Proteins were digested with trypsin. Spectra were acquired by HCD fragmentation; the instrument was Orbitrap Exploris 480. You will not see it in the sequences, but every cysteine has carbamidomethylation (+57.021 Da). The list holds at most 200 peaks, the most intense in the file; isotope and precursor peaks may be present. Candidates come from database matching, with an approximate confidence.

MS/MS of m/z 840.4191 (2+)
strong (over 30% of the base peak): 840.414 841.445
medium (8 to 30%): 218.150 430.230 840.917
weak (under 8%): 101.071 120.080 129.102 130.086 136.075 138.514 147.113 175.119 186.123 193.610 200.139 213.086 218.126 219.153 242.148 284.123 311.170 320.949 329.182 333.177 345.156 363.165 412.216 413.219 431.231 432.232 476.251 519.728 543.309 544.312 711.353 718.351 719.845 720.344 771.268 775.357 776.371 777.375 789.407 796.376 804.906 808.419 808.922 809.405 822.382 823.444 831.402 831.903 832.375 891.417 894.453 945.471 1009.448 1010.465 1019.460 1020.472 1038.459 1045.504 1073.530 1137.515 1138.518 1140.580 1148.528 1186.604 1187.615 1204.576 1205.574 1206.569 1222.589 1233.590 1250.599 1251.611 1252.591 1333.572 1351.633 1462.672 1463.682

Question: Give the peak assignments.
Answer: 101.07 a(2); 120.08 imm. F; 129.10 y(1)-H2O; 130.09 y(1)-NH3; 147.11 y(1); 186.12 int. GK; 200.14 y(2)-H2O; 213.09 int. PD; 218.15 y(2); 219.15 y(2) iso1; 242.15 b(3); 284.12 int. PDA; 311.17 b(4)-H2O; 329.18 b(4); 333.18 y(3); 412.22 y(4)-H2O; 430.23 y(4); 431.23 y(4) iso1; 432.23 y(4) iso2; 476.25 b(5); 519.73 b(10)(2+); 543.31 y(5); 544.31 y(5) iso1; 719.85 y(13)(2+); 776.37 y(14)(2+); 789.41 y(7); 796.38 y(15)-NH3(2+); 804.91 y(15)(2+); 808.42 prec-CH4SO(2+); 808.92 prec-CH4SO(2+) iso1; 831.40 prec-H2O(2+); 831.90 prec-H2O(2+) iso1; 840.41 prec(2+); 840.92 prec(2+) iso1; 891.42 b(9); 1019.46 y(9); 1020.47 y(9) iso1; 1038.46 b(10); 1137.52 b(11); 1138.52 b(11) iso1; 1140.58 y(11)-CH4SO; 1186.60 b(12)-CH4SO; 1187.62 b(12)-CH4SO iso1; 1204.58 y(11); 1205.57 y(11) iso1; 1206.57 y(11) iso2; 1233.59 b(12)-NH3; 1250.60 b(12); 1251.61 b(12) iso1; 1351.63 y(12); 1462.67 b(14); 1463.68 b(14) iso1

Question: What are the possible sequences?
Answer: AGISFGKDDM[Oxidation]VIPDAK, confident